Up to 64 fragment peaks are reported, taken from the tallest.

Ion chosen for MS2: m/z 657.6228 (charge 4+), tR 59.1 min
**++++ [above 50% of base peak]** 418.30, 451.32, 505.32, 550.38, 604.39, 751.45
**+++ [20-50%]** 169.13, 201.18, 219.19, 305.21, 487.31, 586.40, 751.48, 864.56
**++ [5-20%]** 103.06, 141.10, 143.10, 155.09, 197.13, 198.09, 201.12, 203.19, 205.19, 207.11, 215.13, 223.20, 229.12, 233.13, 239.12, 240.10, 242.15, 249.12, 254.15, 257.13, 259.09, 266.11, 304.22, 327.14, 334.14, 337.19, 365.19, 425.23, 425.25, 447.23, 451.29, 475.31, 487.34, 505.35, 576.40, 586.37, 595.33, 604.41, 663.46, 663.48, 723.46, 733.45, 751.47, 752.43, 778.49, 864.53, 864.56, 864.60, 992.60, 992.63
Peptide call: (itraq8)-LSVFLQQSFEGPVLDLVK(itraq8)
Certainty: 99%
Theoretical neutral mass: 2626.5195 Da
Share of listed intensity explained: 43%
Bond coverage: 10 of 17
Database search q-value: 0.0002
Identified fragments:
* 418.30 = b1+
* 451.32 = y1+
* 487.31 = b2-H2O+
* 505.32 = b2+
* 550.38 = y2+
* 576.40 = a3+
* 586.40 = b3-H2O+
* 604.39 = b3+
* 663.48 = y3+
* 723.46 = a4+
* 733.45 = b4-H2O+
* 751.47 = b4+
* 778.49 = y4+
* 864.56 = b5+
* 992.60 = b6+

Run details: Organism of origin: Arachis hypogaea. Conditions of this sample: run type: fraction series; material: shell; extract: high-pH reversed-phase peptide fraction; itraq channels: mixed treatment conditions. Proteins were subjected to digestion with trypsin. Spectrometer: TripleTOF 5600.